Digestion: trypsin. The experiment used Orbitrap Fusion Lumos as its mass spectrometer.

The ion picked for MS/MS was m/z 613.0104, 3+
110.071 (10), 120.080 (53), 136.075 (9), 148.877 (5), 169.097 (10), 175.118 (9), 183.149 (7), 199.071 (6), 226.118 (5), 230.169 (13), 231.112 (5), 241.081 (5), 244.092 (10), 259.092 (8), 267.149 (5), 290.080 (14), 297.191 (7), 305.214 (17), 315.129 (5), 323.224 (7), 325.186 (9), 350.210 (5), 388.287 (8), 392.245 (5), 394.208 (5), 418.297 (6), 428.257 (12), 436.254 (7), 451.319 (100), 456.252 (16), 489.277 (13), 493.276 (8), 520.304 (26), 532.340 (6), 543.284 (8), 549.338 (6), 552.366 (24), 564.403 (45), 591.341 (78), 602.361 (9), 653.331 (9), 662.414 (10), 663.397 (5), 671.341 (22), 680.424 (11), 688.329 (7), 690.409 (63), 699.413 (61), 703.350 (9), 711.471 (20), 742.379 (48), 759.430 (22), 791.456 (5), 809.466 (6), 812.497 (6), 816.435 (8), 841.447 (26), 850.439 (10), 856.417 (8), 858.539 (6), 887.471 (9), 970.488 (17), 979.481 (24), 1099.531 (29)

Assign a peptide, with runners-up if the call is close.
(+304.21)-SGAAVC(+57.02)EFFLK(+304.21)
Match confidence: almost certain

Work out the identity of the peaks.
451.319,y_1
564.403,y_2
711.471,y_3
858.539,y_4
392.245,b_1
520.304,b_3
591.341,b_4
690.409,b_5
850.439,b_6
979.481,b_7
662.414,a_5
290.080,internal C(+57.02)E
120.080,Imm-F
305.214,intact tag